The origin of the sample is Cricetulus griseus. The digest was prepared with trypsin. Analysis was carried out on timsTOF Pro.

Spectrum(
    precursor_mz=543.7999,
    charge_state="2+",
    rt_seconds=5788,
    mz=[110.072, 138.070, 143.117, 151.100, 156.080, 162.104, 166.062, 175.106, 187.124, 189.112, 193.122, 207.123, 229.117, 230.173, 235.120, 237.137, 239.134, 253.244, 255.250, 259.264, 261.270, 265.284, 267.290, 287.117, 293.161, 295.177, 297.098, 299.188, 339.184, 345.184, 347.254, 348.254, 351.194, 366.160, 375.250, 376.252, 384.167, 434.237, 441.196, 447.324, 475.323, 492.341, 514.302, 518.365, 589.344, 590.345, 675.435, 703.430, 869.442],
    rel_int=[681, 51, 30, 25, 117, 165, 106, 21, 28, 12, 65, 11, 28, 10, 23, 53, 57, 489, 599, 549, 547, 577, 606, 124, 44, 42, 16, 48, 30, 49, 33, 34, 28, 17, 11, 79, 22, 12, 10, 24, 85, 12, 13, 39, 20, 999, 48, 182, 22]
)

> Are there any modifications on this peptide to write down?
Yes, it is modified: a TMTpro tag on the N-terminus.

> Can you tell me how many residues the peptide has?
7 amino acid residues.

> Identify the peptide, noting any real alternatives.
[+304.2071]-AVDIPHM
ID confidence: 90%

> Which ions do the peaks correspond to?
590.345 is b3 | 110.072 is Imm-H | 703.430 is b4 | 287.117 is y2 | 475.323 is b2 | 376.252 is b1 | 675.435 is a4 | 348.254 is a1 | 447.324 is a2 | 384.167 is y3 | 366.160 is y3-18

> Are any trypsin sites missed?
The peptide contains none.

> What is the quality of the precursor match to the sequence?
Error -1.1 ppm vs. calculated m/z 543.8005.

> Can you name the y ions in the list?
y2 and y3.